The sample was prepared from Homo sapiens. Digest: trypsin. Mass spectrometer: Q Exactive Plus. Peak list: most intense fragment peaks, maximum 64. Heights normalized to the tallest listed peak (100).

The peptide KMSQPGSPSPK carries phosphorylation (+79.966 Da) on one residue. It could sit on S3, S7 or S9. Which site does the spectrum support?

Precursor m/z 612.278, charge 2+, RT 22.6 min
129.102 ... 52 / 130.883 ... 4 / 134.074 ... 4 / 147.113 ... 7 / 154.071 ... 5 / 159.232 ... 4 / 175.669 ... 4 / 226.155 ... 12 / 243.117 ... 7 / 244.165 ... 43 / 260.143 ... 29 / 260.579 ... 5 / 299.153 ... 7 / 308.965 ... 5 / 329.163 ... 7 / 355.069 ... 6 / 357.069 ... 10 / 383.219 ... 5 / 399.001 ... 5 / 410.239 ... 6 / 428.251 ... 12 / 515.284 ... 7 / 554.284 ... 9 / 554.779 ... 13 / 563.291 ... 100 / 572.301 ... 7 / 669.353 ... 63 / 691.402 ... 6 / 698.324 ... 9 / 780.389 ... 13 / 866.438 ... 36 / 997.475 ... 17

The modification sits at S3, so the peptide is KMS(ph)QPGSPSPK. With the modification on S3 there is a fit to y5 at 515.284, y6 at 572.301 and y7 at 669.353; with it on S7 there is not. y4 at 428.251, y6 at 572.301 and y7 at 669.353 will fit S3 but will not fit S9.

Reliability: confident
Fragment annotation: 129.102 [y1-H2O], 147.113 [y1], 226.155 [y2-H2O], 243.117 [b2-NH3], 244.165 [y2], 260.143 [b2], 329.163 [b3-H3PO4], 410.239 [y4-H2O], 428.251 [y4], 515.284 [y5], 554.284 [b5-H3PO4], 563.291 [p-H3PO4 2+], 572.301 [y6], 669.353 [y7], 698.324 [b7-H3PO4], 780.389 [y8-NH3], 866.438 [y9-H3PO4], 997.475 [y10-H3PO4]